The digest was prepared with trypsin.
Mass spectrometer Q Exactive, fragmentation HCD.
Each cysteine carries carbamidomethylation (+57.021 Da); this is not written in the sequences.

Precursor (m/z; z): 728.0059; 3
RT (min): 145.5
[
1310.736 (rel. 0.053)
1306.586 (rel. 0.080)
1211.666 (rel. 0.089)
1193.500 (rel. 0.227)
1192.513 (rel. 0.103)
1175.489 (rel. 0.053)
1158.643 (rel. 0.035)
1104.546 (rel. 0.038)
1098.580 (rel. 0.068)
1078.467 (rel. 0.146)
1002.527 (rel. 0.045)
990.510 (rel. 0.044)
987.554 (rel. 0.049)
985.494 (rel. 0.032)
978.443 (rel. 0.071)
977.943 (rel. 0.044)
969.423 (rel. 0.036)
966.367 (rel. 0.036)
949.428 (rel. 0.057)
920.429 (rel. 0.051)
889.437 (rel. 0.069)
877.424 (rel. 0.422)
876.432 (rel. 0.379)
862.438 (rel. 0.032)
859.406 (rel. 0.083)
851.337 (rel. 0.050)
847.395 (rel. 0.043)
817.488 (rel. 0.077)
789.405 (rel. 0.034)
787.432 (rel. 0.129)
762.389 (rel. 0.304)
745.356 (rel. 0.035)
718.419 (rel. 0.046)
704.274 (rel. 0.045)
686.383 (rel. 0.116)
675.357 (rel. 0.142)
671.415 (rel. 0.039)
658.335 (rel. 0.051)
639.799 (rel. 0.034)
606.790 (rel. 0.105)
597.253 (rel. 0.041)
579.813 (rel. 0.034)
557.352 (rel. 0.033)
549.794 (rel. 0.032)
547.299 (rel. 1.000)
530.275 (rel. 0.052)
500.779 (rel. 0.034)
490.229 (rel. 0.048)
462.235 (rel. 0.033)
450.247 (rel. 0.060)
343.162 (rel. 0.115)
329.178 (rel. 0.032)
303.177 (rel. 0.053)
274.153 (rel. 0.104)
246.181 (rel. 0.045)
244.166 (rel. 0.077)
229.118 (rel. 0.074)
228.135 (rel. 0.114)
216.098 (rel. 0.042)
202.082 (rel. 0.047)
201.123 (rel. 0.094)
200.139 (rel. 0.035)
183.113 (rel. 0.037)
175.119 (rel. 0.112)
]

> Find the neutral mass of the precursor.
That works out to 2180.996 Da: (m/z − 1.00728) × 3.

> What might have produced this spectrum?
1) GGLDFTKDDEN[+0.9840]INSQPFQR - 95%

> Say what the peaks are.
y4 at 547.299, y7 at 876.432, y6 at 762.389, b11 at 1193.500, b10 at 1078.467, y5 at 675.357, b4 at 343.162, b3 at 228.135, y1 at 175.119, y4²⁺ at 274.153, internal LD-CO at 201.123, y7-NH3 at 859.406, b12 at 1306.586, internal LD at 229.118, y16²⁺+i at 978.443, y3 at 450.247, b9 at 949.428, b11-H2O at 1175.489, y2 at 303.177, y4-NH3 at 530.275, y15²⁺ at 920.429, y5-NH3 at 658.335, b5 at 490.229, internal NS at 202.082, y16²⁺ at 977.943, internal SQ at 216.098, b11²⁺ at 597.253, y9 at 1104.546, y16-NH3²⁺ at 969.423, a3 at 200.139, a5 at 462.235

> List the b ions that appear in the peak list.
b3, b4, b5, b9, b10, b11 and b12.